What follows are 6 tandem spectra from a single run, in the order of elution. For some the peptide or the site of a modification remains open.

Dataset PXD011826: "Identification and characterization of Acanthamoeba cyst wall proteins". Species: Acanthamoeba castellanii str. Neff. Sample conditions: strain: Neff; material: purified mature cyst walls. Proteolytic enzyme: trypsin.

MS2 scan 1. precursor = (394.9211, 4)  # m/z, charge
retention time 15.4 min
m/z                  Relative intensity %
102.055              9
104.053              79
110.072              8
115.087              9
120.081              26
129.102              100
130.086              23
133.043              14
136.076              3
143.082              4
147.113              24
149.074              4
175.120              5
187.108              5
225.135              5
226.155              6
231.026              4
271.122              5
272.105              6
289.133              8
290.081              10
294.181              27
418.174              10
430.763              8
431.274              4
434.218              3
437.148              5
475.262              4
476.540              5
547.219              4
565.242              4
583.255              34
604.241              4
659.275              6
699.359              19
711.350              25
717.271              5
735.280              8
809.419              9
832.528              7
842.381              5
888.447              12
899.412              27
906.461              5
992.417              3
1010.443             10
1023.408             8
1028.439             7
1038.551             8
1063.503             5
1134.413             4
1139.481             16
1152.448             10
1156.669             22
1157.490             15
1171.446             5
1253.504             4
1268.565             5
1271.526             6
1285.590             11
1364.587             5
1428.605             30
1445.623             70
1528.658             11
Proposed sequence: MC(+57.02)KEEGMKC(+57.02)EFK - 99%
Precursor error: -0.1 ppm
Observed mass: 1575.655 Da
Fragment annotation: 147.11: y1, 294.18: y2, 583.26: y4, 711.35: y5, 899.41: y7, 1157.49: y9, 1285.59: y10, 1445.62: y11, 735.28: b6, 129.10: y1-H2O, 130.09: y1-NH3, 565.24: y4-H2O, 1010.44: y8-H2O, 1139.48: y9-H2O, 1268.57: y10-NH3, 1428.61: y11-NH3, 717.27: b6-H2O, 289.13: internal-C(+57.02)K, 290.08: internal-C(+57.02)E, 418.17: internal-C(+57.02)KE, 437.15: internal-C(+57.02)EF, 547.22: internal-C(+57.02)KEE, 102.06: immonium E, 104.05: immonium M, 120.08: immonium F, 133.04: immonium C(cam)

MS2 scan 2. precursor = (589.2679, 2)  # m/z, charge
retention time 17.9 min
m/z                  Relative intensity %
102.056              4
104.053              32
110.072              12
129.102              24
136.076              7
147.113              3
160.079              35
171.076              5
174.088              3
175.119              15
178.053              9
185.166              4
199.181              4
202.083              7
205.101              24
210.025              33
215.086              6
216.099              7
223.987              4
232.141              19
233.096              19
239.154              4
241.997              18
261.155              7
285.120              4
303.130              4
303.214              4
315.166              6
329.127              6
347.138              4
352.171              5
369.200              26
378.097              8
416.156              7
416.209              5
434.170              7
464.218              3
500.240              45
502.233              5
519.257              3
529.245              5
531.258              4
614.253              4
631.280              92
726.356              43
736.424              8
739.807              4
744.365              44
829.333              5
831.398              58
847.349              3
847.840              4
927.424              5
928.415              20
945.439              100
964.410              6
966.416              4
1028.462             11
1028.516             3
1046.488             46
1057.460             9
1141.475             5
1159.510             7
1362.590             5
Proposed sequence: MTNSLMMHGR - 99%
Precursor error: +0.9 ppm
Observed mass: 1176.521 Da
Fragment annotation: 175.12: y1, 232.14: y2, 369.20: y3, 500.24: y4, 631.28: y5, 744.37: y6, 831.40: y7, 945.44: y8, 1046.49: y9, 233.10: b2, 347.14: b3, 434.17: b4, 352.17: y3-NH3, 614.25: y5-NH3, 927.42: y8-H2O, 928.42: y8-NH3, 464.22: y8-H2O 2+, 215.09: b2-H2O, 329.13: b3-H2O, 416.16: b4-H2O, 529.25: b5-H2O, 205.10: a2, 174.09: internal-NS-CO, 202.08: internal-NS, 216.10: internal-TN, 285.12: internal-TNS-H2O, 303.13: internal-TNS, 315.17: internal-NSL, 104.05: immonium M, 110.07: immonium H

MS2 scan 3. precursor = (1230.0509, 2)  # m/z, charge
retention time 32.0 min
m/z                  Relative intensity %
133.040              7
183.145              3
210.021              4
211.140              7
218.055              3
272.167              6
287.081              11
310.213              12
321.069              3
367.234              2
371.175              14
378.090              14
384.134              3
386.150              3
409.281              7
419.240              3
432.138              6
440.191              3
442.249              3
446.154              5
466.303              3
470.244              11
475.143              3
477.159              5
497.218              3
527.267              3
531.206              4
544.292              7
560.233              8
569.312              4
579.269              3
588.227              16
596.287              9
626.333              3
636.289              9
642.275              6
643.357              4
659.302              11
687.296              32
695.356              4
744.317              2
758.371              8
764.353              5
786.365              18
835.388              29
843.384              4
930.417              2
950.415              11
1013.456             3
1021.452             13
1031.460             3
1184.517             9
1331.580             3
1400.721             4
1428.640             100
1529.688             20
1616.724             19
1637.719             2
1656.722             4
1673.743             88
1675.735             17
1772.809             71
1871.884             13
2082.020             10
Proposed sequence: GC(+57.02)C(+57.02)PLVVGSTPFYADAQGC(+57.02)FPR - 99%
Precursor error: +0.2 ppm
Observed mass: 2458.087 Da
Fragment annotation: 419.24: y3, 579.27: y4, 636.29: y5, 764.35: y6, 835.39: y7, 950.42: y8, 1021.45: y9, 1184.52: y10, 1331.58: y11, 1428.64: y12, 1529.69: y13, 1616.72: y14, 1673.74: y15, 1772.81: y16, 1871.88: y17, 2082.02: y19, 378.09: b3, 475.14: b4, 588.23: b5, 687.30: b6, 786.37: b7, 843.38: b8, 930.42: b9, 1031.46: b10, 1656.72: y15-NH3, 1013.46: b10-H2O, 560.23: a5, 659.30: a6, 758.37: a7, 310.21: internal-PLV, 321.07: internal-C(+57.02)C(+57.02), 371.18: internal-C(+57.02)PL, 409.28: internal-PLVV, 466.30: internal-PLVVG, 470.24: internal-C(+57.02)PLV, 531.21: internal-C(+57.02)C(+57.02)PL

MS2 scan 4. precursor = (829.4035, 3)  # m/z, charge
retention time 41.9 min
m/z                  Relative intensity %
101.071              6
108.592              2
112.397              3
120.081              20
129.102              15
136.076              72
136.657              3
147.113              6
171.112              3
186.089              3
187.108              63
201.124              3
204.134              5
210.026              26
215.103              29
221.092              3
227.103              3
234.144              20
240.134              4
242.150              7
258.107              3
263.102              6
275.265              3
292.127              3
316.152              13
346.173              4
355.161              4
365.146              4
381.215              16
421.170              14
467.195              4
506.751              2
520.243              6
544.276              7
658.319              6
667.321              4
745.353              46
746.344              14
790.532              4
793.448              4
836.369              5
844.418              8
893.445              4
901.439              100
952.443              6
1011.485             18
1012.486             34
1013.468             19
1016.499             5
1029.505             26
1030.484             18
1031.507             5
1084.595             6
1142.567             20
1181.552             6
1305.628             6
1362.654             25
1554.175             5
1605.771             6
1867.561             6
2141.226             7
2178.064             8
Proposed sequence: DVTGFDFVATAGYLQGVSNYFSK - 99%
Precursor error: +3.4 ppm
Observed mass: 2485.189 Da
Fragment annotation: 147.11: y1, 234.14: y2, 381.22: y3, 544.28: y4, 658.32: y5, 745.35: y6, 844.42: y7, 901.44: y8, 1029.51: y9, 1142.57: y10, 1305.63: y11, 1362.65: y12, 1605.77: y15, 215.10: b2, 316.15: b3, 520.24: b5, 952.44: b9, 1181.55: b12, 129.10: y1-H2O, 1011.49: y9-H2O, 1012.49: y9-NH3, 355.16: b4-H2O, 187.11: a2, 171.11: internal-VA, 186.09: internal-QG, 201.12: internal-VT, 221.09: internal-GY, 242.15: internal-LQ, 263.10: internal-FD, 292.13: internal-AGY, 365.15: internal-SNY, 421.17: internal-TGFD, 467.20: internal-GFDF, 101.07: immonium Q, 120.08: immonium F, 136.08: immonium Y

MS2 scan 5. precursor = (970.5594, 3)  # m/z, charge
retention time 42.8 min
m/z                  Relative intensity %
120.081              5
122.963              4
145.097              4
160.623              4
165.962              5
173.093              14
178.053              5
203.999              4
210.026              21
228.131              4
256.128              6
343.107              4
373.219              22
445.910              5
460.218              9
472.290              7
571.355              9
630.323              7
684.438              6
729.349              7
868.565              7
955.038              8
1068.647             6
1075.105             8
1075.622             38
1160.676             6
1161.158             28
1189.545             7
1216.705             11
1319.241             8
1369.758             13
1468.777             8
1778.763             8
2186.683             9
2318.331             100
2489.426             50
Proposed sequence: TATFGIGILQQIDLAGKDAQALIVVPTR - 90%
Precursor error: +6.1 ppm
Observed mass: 2908.656 Da
Fragment annotation: 373.22: y3, 472.29: y4, 571.36: y5, 684.44: y6, 868.57: y8, 1075.11: y20 2+, 1216.71: y23 2+, 2489.43: y24, 173.09: b2, 228.13: y4-NH3 2+, 256.13: b3-H2O, 460.22: b5-H2O, 630.32: b7-H2O, 1161.16: b23-H2O 2+, 145.10: a2, 120.08: immonium F

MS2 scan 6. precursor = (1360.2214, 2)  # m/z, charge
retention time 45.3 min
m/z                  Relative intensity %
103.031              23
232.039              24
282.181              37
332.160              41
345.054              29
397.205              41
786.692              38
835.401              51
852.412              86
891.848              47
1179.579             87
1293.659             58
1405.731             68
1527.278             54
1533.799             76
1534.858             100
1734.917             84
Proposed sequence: AYPLADNQLSIQLLDLVQQATNYK - 60%; alternatively something else - 40%
Observed mass: 2718.428 Da
Fragment annotation: 852.41: y7, 1179.58: y10, 1533.80: y13, 332.16: b3, 835.40: y7-NH3, 282.18: internal-PLA, 397.21: internal-PLAD